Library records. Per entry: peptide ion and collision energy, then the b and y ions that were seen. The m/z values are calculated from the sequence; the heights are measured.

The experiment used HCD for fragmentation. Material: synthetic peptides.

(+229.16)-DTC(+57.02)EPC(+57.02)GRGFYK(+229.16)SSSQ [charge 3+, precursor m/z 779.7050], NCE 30
- Ion at 147.076, int. 8 y1
- Ion at 234.108, int. 8 y2
- Ion at 345.197, int. 24 b1
- Ion at 446.245, int. 5 b2
- Ion at 603.266, int. 18 b8++
- Ion at 606.275, int. 11 b3
- Ion at 673.357, int. 8 y10++
- Ion at 735.318, int. 66 b4
- Ion at 801.898, int. 100 y12++
- Ion at 866.420, int. 3 y13++
- Ion at 928.494, int. 8 y6
- Ion at 946.435, int. 8 y14++
- Ion at 992.401, int. 3 b6
- Ion at 996.959, int. 29 y15++
- Ion at 1075.562, int. 3 y7
- Ion at 1132.584, int. 11 y8

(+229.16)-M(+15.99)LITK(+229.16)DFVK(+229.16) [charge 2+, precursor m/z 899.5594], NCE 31
- Ion at 376.276, int. 55 y1
- Ion at 377.206, int. 15 b1
- Ion at 475.344, int. 13 y2
- Ion at 490.290, int. 12 b2
- Ion at 531.343, int. 2 b5++
- Ion at 547.852, int. 10 y5++
- Ion at 588.857, int. 24 b6++
- Ion at 598.376, int. 8 y6++
- Ion at 603.374, int. 17 b3
- Ion at 622.413, int. 100 y3
- Ion at 654.918, int. 6 y7++
- Ion at 662.391, int. 5 b7++
- Ion at 704.421, int. 6 b4
- Ion at 711.460, int. 17 y8++
- Ion at 711.925, int. 17 b8++
- Ion at 737.440, int. 17 y4
- Ion at 1061.679, int. 6 b5
- Ion at 1094.697, int. 15 y5
- Ion at 1176.706, int. 38 b6
- Ion at 1195.745, int. 39 y6
- Ion at 1308.829, int. 18 y7
- Ion at 1323.775, int. 6 b7
- Ion at 1421.913, int. 18 y8

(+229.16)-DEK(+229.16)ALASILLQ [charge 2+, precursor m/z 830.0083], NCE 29
- Ion at 147.076, int. 10 y1
- Ion at 260.160, int. 8 y2
- Ion at 345.197, int. 3 b1
- Ion at 373.245, int. 2 y3
- Ion at 474.240, int. 1 b2
- Ion at 508.313, int. 5 b5++
- Ion at 543.832, int. 9 b6++
- Ion at 573.361, int. 2 y5
- Ion at 587.348, int. 34 b7++
- Ion at 643.890, int. 54 b8++
- Ion at 644.398, int. 20 y6
- Ion at 700.432, int. 100 b9++
- Ion at 756.974, int. 46 b10++
- Ion at 757.482, int. 23 y7
- Ion at 902.535, int. 1 b4
- Ion at 1015.619, int. 2 b5
- Ion at 1086.656, int. 2 b6
- Ion at 1173.688, int. 3 b7
- Ion at 1286.772, int. 2 b8
- Ion at 1399.856, int. 3 b9

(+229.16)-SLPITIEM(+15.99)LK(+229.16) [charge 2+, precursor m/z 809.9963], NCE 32
- Ion at 317.202, int. 45 b1
- Ion at 376.276, int. 25 y1
- Ion at 430.286, int. 100 b2
- Ion at 489.360, int. 12 y2
- Ion at 527.339, int. 5 b3
- Ion at 595.357, int. 5 y8++
- Ion at 636.395, int. 8 y3
- Ion at 640.423, int. 19 b4
- Ion at 651.899, int. 2 y9++
- Ion at 741.471, int. 15 b5
- Ion at 765.438, int. 10 y4
- Ion at 854.555, int. 11 b6
- Ion at 878.522, int. 5 y5
- Ion at 979.570, int. 10 y6
- Ion at 983.597, int. 13 b7
- Ion at 1092.654, int. 2 y7
- Ion at 1130.633, int. 3 b8
- Ion at 1189.706, int. 34 y8
- Ion at 1243.717, int. 3 b9
- Ion at 1302.790, int. 4 y9

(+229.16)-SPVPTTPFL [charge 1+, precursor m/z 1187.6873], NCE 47
- Ion at 279.170, int. 20 y2
- Ion at 317.202, int. 100 b1
- Ion at 376.223, int. 7 y3
- Ion at 414.255, int. 17 b2
- Ion at 513.323, int. 22 b3

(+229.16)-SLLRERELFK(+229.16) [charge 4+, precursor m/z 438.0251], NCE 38
- Ion at 262.176, int. 3 y2++
- Ion at 317.202, int. 25 b1
- Ion at 328.877, int. 10 b6+++
- Ion at 350.239, int. 9 b4++
- Ion at 371.891, int. 13 b7+++
- Ion at 376.276, int. 100 y1
- Ion at 414.761, int. 6 b5++
- Ion at 430.286, int. 41 b2
- Ion at 458.608, int. 5 b9+++
- Ion at 461.290, int. 8 y5++
- Ion at 478.299, int. 4 y9+++
- Ion at 523.344, int. 60 y2
- Ion at 525.811, int. 17 y6++
- Ion at 543.370, int. 10 b3
- Ion at 557.333, int. 3 b7++
- Ion at 636.428, int. 11 y3
- Ion at 687.409, int. 6 b9++
- Ion at 765.471, int. 5 y4

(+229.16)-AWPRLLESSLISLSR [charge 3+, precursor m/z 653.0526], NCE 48
- Ion at 175.119, int. 98 y1
- Ion at 262.151, int. 19 y2
- Ion at 301.207, int. 100 b1
- Ion at 370.724, int. 25 b4++
- Ion at 375.235, int. 10 y3
- Ion at 462.267, int. 32 y4
- Ion at 483.808, int. 3 b6++
- Ion at 487.287, int. 100 b2
- Ion at 548.329, int. 15 b7++
- Ion at 575.351, int. 23 y5
- Ion at 584.339, int. 4 b3
- Ion at 591.845, int. 12 b8++
- Ion at 635.361, int. 42 b9++
- Ion at 688.435, int. 7 y6
- Ion at 691.903, int. 16 b10++
- Ion at 735.936, int. 4 y13++
- Ion at 740.440, int. 2 b4
- Ion at 748.445, int. 4 b11++
- Ion at 775.467, int. 11 y7
- Ion at 791.961, int. 2 b12++
- Ion at 862.499, int. 20 y8
- Ion at 892.019, int. 3 b14++
- Ion at 991.542, int. 15 y9
- Ion at 1104.626, int. 8 y10
- Ion at 1182.683, int. 2 b8
- Ion at 1217.710, int. 6 y11
- Ion at 1269.715, int. 4 b9
- Ion at 1382.799, int. 2 b10

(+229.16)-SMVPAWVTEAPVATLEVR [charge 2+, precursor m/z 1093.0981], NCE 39
- Ion at 175.119, int. 12 y1
- Ion at 274.187, int. 17 y2
- Ion at 317.202, int. 31 b1
- Ion at 403.230, int. 1 y3
- Ion at 448.243, int. 100 b2
- Ion at 542.803, int. 1 y10++
- Ion at 547.311, int. 68 b3
- Ion at 617.362, int. 2 y5
- Ion at 644.364, int. 3 b4
- Ion at 688.399, int. 3 y6
- Ion at 715.401, int. 13 b5
- Ion at 884.520, int. 12 y8
- Ion at 901.480, int. 9 b6
- Ion at 955.557, int. 19 y9
- Ion at 1000.549, int. 6 b7
- Ion at 1101.596, int. 2 b8
- Ion at 1185.647, int. 14 y11
- Ion at 1230.639, int. 3 b9
- Ion at 1284.716, int. 9 y12
- Ion at 1301.676, int. 4 b10
- Ion at 1470.795, int. 7 y13
- Ion at 1541.832, int. 2 y14
- Ion at 1638.885, int. 29 y15
- Ion at 1737.953, int. 2 y16

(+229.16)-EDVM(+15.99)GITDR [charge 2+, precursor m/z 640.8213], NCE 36
- Ion at 175.119, int. 100 y1
- Ion at 290.146, int. 8 y2
- Ion at 359.213, int. 19 b1
- Ion at 391.194, int. 4 y3
- Ion at 474.240, int. 74 b2
- Ion at 561.299, int. 14 y5
- Ion at 573.308, int. 27 b3
- Ion at 708.334, int. 1 y6
- Ion at 720.344, int. 6 b4
- Ion at 777.365, int. 15 b5
- Ion at 807.403, int. 11 y7
- Ion at 890.449, int. 8 b6
- Ion at 922.430, int. 5 y8
- Ion at 991.497, int. 2 b7
- Ion at 1106.524, int. 11 b8